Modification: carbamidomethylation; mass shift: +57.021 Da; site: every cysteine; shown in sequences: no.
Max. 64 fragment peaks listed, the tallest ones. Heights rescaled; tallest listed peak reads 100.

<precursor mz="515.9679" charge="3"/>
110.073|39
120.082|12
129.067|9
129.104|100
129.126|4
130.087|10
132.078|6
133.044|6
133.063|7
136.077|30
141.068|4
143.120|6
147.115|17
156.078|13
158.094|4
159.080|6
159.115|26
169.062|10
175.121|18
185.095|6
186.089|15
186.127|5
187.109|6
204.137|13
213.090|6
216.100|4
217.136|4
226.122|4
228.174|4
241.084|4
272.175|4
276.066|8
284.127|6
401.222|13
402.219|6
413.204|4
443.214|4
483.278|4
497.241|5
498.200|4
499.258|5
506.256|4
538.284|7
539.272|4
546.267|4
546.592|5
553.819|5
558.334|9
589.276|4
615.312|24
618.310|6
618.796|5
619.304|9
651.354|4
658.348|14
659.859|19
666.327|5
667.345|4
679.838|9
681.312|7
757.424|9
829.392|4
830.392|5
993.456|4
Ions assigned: y1-H2O 129.10, y1-NH3 130.09, imm(Y) 136.08, y1 147.12, b2 228.17, y10++ 553.82, y5 558.33, y12-NH3++ 651.35, y12++ 659.86
Match: VKPDGTYVKPLSNK
Certainty: 55%
Measured neutral mass: 1544.882 Da

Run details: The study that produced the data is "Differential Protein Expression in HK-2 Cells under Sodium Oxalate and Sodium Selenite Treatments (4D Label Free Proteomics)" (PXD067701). The sample was obtained from Homo sapiens. Sample details: strain: HK-2; material: cells; treatment: sodium oxalate. Digestion enzyme: trypsin. Recorded with HCD fragmentation (instrument: Q Exactive).